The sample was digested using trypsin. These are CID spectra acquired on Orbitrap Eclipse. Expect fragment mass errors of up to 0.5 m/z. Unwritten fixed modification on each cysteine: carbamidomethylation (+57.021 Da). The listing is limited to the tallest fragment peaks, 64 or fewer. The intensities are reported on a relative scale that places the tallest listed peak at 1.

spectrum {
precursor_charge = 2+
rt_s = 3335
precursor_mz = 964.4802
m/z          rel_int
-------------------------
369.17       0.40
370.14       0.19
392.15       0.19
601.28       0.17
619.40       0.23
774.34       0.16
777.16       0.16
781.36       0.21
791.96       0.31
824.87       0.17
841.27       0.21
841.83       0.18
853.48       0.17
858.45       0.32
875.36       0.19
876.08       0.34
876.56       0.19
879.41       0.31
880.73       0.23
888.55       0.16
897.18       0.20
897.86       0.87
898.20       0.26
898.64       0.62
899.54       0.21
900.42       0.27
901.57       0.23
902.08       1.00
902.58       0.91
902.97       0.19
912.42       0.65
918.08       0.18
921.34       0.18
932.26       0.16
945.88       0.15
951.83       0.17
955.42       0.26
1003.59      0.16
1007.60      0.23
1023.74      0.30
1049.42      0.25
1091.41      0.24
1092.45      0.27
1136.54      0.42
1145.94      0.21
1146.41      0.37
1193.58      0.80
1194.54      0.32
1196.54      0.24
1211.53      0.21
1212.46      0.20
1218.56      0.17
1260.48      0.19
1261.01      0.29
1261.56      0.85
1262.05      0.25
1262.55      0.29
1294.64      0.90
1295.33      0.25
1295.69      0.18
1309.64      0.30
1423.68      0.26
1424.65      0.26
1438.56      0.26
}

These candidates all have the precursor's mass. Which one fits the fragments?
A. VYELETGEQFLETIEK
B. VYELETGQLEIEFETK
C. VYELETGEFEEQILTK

VYELETGEQFLETIEK, option A. Matched fragment ions of the b and y series: 14 for A, 6 for B and 8 for C.

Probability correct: 99%
Matched peaks: y11 1294.64; y10 1193.58; y9 1136.54; y10 13C 1194.54; y7 879.41; b11 1309.64; y12 1423.68; y12 13C 1424.65; precursor-H2O^2 955.42; b12 1438.56; b9 1049.42; b10 1196.54; y8 1007.60; y5 619.40; b3 392.15; b8 921.34; y5-H2O 601.28; b7-H2O 774.34